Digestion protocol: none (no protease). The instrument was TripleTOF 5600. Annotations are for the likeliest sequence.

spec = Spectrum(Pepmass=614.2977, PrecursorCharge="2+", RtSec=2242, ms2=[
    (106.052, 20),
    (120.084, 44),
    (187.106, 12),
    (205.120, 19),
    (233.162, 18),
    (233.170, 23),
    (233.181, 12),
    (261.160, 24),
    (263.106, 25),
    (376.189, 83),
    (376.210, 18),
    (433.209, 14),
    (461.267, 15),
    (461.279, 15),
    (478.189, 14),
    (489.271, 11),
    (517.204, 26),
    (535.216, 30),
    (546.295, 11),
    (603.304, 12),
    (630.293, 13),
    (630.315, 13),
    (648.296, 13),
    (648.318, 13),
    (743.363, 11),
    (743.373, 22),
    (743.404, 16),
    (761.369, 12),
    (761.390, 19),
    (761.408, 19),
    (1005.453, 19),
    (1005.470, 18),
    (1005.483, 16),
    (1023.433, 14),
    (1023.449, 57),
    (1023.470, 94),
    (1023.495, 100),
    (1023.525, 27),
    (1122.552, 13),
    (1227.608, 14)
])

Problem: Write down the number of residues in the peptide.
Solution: 12 amino acid residues.

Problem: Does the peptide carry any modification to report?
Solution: No reportable modification.

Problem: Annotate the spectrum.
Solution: 205.120 = y2 +VS, 261.160 = b2 +IF, 376.189 = b3 +D, 489.271 = b4 +L, 546.295 = b5 +G, 603.304 = b6 +G, 761.390 = b8 +GT, 1023.470 = b10 +FD, 1122.552 = b11 +V, 187.106 = y2-H2O, 743.373 = b8-H2O, 1005.470 = b10-H2O, 233.162 = a2, 461.279 = a4, 433.209 = FDLG internal

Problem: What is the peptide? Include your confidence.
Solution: IFDLGGGTFDVS (firm)

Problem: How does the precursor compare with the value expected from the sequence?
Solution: Calculation gives m/z 614.2982, hence an error of -0.9 ppm.